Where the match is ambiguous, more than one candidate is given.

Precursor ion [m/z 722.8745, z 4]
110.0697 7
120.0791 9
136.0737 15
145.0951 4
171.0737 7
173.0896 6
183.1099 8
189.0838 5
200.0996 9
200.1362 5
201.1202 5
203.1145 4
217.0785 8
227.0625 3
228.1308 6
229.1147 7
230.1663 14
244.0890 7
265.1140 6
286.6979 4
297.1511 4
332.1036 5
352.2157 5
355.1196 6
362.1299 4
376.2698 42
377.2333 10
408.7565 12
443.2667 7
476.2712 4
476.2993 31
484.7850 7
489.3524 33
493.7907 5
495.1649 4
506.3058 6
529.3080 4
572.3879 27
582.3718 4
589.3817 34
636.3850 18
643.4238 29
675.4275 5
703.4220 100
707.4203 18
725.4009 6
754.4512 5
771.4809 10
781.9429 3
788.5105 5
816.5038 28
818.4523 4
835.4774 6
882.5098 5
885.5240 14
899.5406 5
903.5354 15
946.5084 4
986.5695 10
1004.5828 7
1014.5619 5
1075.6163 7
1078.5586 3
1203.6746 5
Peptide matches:
1. (+229.16)-FVLNLSTAQVEYSEDQQAM(+15.99)LK(+229.16), probability 99%
Modifications: a TMT 6/10/11-plex tag on the N-terminus, oxidation on M19 and a TMT 6/10/11-plex tag on K21
Elemental formula: C122[13C]8H208N28[15N]2O41S
Theoretical neutral mass: 2887.5043 Da
Precursor mass error: -12.2 ppm
Cleavages seen: 15 of 20
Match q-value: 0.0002
Protein match: Kinesin-like protein KIF1A (Kif1a, P33173)
Organism: Mus musculus
Order taken from the database: V10-E14, D15-Q16
Peak assignments:
110.0697 7 unassigned
120.0791 9 immonium F
136.0737 15 immonium Y
145.0951 4 internal TA-CO
171.0737 7 internal ST-H2O
173.0896 6 internal TA
183.1099 8 internal LS-H2O
189.0838 5 internal ST
200.0996 9 internal AQ
200.1362 5 internal LN-CO
201.1202 5 internal LS
203.1145 4 unassigned
217.0785 8 internal SE
227.0625 3 unassigned
228.1308 6 internal LN
229.1147 7 internal VE
230.1663 14 intact tag
244.0890 7 internal DQ
265.1140 6 unassigned
286.6979 4 unassigned
297.1511 4 unassigned
332.1036 5 internal SED
352.2157 5 unassigned
355.1196 6 unassigned
362.1299 4 unassigned
376.2698 42 y1
377.2333 10 b1
408.7565 12 unassigned
443.2667 7 unassigned
476.2712 4 unassigned
476.2993 31 b2
484.7850 7 unassigned
489.3524 33 y2
493.7907 5 unassigned
495.1649 4 internal YSED
506.3058 6 unassigned
529.3080 4 unassigned
572.3879 27 y3-CH4SO
582.3718 4 unassigned
589.3817 34 b3
636.3850 18 y3
643.4238 29 y4-CH4SO
675.4275 5 a4
703.4220 100 b4
707.4203 18 y4
725.4009 6 unassigned
754.4512 5 unassigned
771.4809 10 y5-CH4SO
781.9429 3 unassigned
788.5105 5 a5
816.5038 28 b5
818.4523 4 y5-NH3
835.4774 6 y5
882.5098 5 unassigned
885.5240 14 b6-H2O
899.5406 5 y6-CH4SO
903.5354 15 b6
946.5084 4 y6-NH3
986.5695 10 b7-H2O
1004.5828 7 b7
1014.5619 5 y7-CH4SO
1075.6163 7 b8
1078.5586 3 y7
1203.6746 5 b9

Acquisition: Source organism: Mus musculus. Sample conditions: run type: fraction series; material: striatum; mixed conditions: vehicle + L-dopa and sitagliptin + L-dopa; fraction: fraction 11. The protease used was trypsin. The fragmentation method was HCD, and the measurements were made on Orbitrap Exploris 240.